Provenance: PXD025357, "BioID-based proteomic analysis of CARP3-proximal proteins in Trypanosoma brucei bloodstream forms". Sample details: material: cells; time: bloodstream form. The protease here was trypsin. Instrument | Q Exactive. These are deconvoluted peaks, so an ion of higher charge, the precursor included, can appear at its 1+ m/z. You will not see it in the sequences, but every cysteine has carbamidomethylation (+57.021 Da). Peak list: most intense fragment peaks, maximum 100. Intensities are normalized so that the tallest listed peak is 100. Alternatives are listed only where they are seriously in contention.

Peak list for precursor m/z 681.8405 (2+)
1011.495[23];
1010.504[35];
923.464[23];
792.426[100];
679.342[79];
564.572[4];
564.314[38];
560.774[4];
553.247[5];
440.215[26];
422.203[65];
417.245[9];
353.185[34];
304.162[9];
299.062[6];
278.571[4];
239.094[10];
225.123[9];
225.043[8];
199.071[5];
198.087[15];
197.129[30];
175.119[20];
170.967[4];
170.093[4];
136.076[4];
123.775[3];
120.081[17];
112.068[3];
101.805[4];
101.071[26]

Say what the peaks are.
[(175.12, "y(1) +R"), (304.16, "y(2) +E"), (417.25, "y(3) +I"), (564.31, "y(4) +F"), (679.34, "y(5) +D"), (792.43, "y(6) +I"), (923.46, "y(7) +M"), (1010.50, "y(8) +S"), (225.12, "b(2) +(pyro)-QI"), (353.19, "b(3) +Q"), (440.22, "b(4) +S"), (560.77, "y(9)-18(2+)"), (422.20, "b(4)-18"), (553.25, "b(5)-18"), (197.13, "a(2)"), (101.07, "imm. Q"), (120.08, "imm. F")]

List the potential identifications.
(pyro)-QIQSMIDFIER
ID confidence: high, 99%